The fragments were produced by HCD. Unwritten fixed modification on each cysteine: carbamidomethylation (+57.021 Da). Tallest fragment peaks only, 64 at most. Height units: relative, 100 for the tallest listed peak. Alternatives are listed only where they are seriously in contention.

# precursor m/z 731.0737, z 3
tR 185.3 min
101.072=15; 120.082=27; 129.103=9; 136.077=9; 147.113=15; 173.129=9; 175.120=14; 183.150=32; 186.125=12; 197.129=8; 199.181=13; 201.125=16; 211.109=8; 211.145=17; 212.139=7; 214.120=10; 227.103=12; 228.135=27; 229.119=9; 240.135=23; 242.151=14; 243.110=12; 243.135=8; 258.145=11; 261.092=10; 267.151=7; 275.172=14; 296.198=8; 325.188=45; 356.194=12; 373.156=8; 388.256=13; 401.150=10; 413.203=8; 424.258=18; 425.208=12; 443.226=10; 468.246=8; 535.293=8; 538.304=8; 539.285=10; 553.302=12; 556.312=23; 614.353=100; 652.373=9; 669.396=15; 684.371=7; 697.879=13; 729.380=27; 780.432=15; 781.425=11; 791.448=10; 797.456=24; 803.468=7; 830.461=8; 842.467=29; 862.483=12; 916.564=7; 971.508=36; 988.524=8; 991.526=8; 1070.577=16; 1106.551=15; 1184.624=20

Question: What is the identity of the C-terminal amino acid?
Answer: Lysine, i.e. K.

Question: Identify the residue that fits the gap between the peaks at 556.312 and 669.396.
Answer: The gap equals 113.084 and corresponds to leucine or isoleucine (L/I), which has a residue mass of 113.084.

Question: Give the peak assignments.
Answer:
147.113 y1 +K
275.172 y2 +Q
388.256 y3 +I
614.353 y5 +PE
729.380 y6 +D
842.467 y7 +I
971.508 y8 +E
1070.577 y9 +V
1184.624 y10 +N
697.879 y12++ +PL
228.135 b2 +IN
356.194 b3 +Q
443.226 b4 +S
556.312 b5 +L
669.396 b6 +L
797.456 b7 +Q
129.103 y1-H2O
258.145 y2-NH3
211.109 b2-NH3
538.304 b5-H2O
539.285 b5-NH3
652.373 b6-NH3
780.432 b7-NH3
173.129 int(SL-CO)
183.150 int(PL-CO)
186.125 int(NV-CO)
201.125 int(SL)
211.145 int(PL)
214.120 int(NV)
227.103 int(PE)
229.119 int(VE)
242.151 int(LQ)
243.110 int(NQ)
243.135 int(EI)
325.188 int(PLN)
424.258 int(PLNV)
468.246 int(PEIQ)
553.302 int(PLNVE)
101.072 imm. Q

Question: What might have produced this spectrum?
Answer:
#1 INQSLLQPLNVEIDPEIQK | 99%

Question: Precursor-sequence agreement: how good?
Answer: Since the calculated m/z is 731.0705, the error works out to +4.4 ppm.

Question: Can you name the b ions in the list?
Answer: b2, b3, b4, b5, b6 and b7.